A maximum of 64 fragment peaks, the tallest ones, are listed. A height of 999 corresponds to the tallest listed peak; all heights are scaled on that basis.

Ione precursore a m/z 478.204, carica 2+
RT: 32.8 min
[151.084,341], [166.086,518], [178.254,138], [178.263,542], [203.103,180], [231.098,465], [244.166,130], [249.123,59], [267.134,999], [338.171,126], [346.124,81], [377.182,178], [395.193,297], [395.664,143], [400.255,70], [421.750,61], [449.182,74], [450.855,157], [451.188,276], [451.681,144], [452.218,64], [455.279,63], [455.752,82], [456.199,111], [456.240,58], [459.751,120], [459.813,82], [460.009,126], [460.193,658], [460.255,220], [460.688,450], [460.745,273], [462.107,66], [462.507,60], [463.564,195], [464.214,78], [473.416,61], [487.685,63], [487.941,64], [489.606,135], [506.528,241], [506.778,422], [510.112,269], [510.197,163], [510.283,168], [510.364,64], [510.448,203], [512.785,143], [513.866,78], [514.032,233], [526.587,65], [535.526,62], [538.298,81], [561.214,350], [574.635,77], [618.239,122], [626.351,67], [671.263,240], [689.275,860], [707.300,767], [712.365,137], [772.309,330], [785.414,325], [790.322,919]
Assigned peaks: [(166.086, "y1 +F"), (267.134, "y2 +T"), (338.171, "y3 +A"), (395.193, "y4 +G"), (231.098, "b2 +TE"), (346.124, "b3 +D"), (561.214, "b5 +QS"), (618.239, "b6 +G"), (689.275, "b7 +A"), (790.322, "b8 +T"), (249.123, "y2-H2O"), (377.182, "y4-H2O"), (464.214, "y5-H2O"), (707.300, "y7-H2O"), (671.263, "b7-H2O"), (772.309, "b8-H2O"), (203.103, "a2")]
Plausible peptides:
1. TEDQSGATF (prob. 0.99)
Chemical formula: C39H58N10O18 | Matched intensity: 46% | Protein: Sodium/potassium-transporting ATPase subunit alpha-2 (ATP1A2, P50993) | Protein positions: 401-409 | Protein's organism: Homo sapiens | Precursor neutral mass: 954.393 Da

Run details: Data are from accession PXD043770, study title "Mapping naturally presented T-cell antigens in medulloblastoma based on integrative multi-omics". The sample was obtained from Homo sapiens. Immunopeptidomics atlas of medulloblastoma: HLA class I and class II peptides were immunoprecipitated from tumors of patients and sequenced by LC-MS/MS to find tumor-associated antigens, compared against a benign immunopeptidome database and integrated with transcriptomic and epigenetic data. Each tumor gives HLA class I and, for some, class II eluates, often with repeated injections. Conditions of this sample: material: brain tumor tissue; clinical group: medulloblastoma; extract: HLA class I immunoprecipitation (W6/32). Sample preparation did not include digestion with a protease. MS/MS on Orbitrap Fusion Lumos, fragmentation by CID.